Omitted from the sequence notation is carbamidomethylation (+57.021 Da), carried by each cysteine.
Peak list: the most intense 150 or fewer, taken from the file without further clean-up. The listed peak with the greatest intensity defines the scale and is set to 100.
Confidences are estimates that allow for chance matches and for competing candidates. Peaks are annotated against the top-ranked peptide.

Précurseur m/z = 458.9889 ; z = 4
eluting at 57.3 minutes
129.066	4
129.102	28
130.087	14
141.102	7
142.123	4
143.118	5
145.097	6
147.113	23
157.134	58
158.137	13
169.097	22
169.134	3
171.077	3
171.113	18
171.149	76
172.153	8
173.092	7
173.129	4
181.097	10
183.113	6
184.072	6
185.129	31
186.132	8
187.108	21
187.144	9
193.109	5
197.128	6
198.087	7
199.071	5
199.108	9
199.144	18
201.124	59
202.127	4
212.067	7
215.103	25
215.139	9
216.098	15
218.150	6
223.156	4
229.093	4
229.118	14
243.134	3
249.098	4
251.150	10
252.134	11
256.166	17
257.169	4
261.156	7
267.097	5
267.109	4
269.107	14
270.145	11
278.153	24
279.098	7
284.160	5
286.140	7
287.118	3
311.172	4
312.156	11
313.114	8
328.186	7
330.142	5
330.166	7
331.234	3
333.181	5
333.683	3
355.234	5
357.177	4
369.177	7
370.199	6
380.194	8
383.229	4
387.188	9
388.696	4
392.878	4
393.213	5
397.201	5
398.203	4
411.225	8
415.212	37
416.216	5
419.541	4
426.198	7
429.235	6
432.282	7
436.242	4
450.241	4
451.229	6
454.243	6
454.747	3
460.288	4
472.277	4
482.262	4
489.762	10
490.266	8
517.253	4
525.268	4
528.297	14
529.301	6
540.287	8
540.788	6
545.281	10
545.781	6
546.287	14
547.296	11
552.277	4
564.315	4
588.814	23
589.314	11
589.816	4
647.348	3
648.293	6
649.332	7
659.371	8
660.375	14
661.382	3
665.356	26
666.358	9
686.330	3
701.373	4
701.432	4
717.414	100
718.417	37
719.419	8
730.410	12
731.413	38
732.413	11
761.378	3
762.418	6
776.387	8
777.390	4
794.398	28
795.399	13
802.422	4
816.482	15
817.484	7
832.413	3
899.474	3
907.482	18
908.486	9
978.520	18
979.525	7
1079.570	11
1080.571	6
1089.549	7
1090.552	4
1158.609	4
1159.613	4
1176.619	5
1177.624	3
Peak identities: 147.113 y(1) +K, 278.153 y(2) +M, 415.212 y(3) +H, 528.297 y(4) +I, 665.356 y(5) +H, 333.181 y(5)^2+, 794.398 y(6) +E, 907.482 y(7) +I, 454.243 y(7)^2+, 978.520 y(8) +A, 489.762 y(8)^2+, 1079.570 y(9) +T, 540.287 y(9)^2+, 1176.619 y(10) +P, 588.814 y(10)^2+, 392.878 y(10)^3+, 215.103 b(2) +VD, 328.186 b(3) +L, 429.235 b(4) +T, 129.102 y(1)-18, 130.087 y(1)-17, 397.201 y(3)-18, 776.387 y(6)-18, 388.696 y(6)-18^2+, 1158.609 y(10)-18, 411.225 b(4)-18, 525.268 b(5)-18, 187.108 a(2), 252.134 internal PTA-18, 270.145 internal PTA, 312.156 internal DLT-18, 330.142 internal TNN, 330.166 internal DLT, 380.194 internal IEH, 383.229 internal PTAI, 451.229 internal AIEH, 517.253 internal EHIH, 649.332 internal PTAIEH, 333.683 y(5)^2+ M+1, 393.213 y(10)^3+ M+1, 416.216 y(3) M+1, 454.747 y(7)^2+ M+1, 490.266 y(8)^2+ M+1, 529.301 y(4) M+1, 540.788 y(9)^2+ M+1, 589.314 y(10)^2+ M+1, 589.816 y(10)^2+ M+2, 666.358 y(5) M+1, 777.390 y(6)-18 M+1, 795.399 y(6) M+1, 908.486 y(7) M+1, 979.525 y(8) M+1, 1080.571 y(9) M+1, 1159.613 y(10)-18 M+1, 1177.624 y(10) M+1
Sequences that fit:
1) VDLTNNPTAIEHIHMK [99%]
PTMs: none | Formula: C79H129N23O25S | Calculated mass: 1831.9251 Da | Share of listed intensity explained: 36% | Residues the ladder does not order: V1-D2

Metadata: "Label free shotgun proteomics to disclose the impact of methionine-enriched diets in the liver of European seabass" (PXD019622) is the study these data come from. Taxon: Dicentrarchus labrax. Sample details: material: liver; time: 85 days of feeding. Digestion of the proteins employed trypsin. Measured on Q Exactive.